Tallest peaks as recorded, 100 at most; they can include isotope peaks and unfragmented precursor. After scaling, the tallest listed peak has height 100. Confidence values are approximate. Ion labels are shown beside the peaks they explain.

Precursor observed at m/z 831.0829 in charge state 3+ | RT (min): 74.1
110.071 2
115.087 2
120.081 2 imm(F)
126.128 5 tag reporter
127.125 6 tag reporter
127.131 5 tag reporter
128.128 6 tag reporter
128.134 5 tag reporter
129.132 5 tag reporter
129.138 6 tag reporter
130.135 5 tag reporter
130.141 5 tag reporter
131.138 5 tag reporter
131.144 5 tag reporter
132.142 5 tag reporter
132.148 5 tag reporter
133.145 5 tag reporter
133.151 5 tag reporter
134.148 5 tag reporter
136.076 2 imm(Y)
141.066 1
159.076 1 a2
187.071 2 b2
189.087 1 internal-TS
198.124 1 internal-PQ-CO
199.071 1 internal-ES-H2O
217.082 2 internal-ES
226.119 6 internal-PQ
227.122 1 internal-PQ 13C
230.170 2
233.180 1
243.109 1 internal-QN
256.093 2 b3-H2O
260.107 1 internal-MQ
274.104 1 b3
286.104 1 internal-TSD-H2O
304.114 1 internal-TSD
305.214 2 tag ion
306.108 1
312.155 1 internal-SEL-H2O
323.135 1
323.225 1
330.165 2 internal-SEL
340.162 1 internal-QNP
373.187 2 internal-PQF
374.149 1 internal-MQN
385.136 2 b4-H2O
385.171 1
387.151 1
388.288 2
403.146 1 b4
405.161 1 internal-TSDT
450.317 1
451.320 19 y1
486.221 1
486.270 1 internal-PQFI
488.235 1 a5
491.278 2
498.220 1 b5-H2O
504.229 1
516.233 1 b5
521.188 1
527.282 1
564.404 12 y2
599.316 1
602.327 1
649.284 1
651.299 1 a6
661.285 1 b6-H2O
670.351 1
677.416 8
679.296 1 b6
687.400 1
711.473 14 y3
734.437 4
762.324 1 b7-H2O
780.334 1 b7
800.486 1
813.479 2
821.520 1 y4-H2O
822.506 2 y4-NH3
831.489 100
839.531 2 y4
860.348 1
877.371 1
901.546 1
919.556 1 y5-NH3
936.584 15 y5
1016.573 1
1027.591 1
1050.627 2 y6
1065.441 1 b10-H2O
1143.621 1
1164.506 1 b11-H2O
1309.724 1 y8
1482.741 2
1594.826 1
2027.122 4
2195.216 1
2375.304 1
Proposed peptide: GESELYTSDTVMQNPQFIK(+304.21) [almost certain, 99%]
Modifications: a TMTpro tag on K19 | Calculated mass: 2490.2273 Da | Intensity explained: 57% | Bonds covered: 13 of 18 | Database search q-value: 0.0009 | Source protein: Semaphorin-7A (Sema7a, A6J4Y5) | Protein positions: 206-224 | Taxon: Rattus norvegicus | Residues the ladder does not order: G1-E2, S8-V11, M12-Q13

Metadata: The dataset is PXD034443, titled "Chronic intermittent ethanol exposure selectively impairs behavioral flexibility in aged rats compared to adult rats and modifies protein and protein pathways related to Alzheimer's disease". The sample under study is from Rattus norvegicus. Conditions of this sample: material: hippocampus; time: young adult (8 weeks old at start); tmt mix: ethanol gavage and water gavage rats; fraction: 16. The protease here was trypsin. Mass spectrometer used: Q Exactive HF.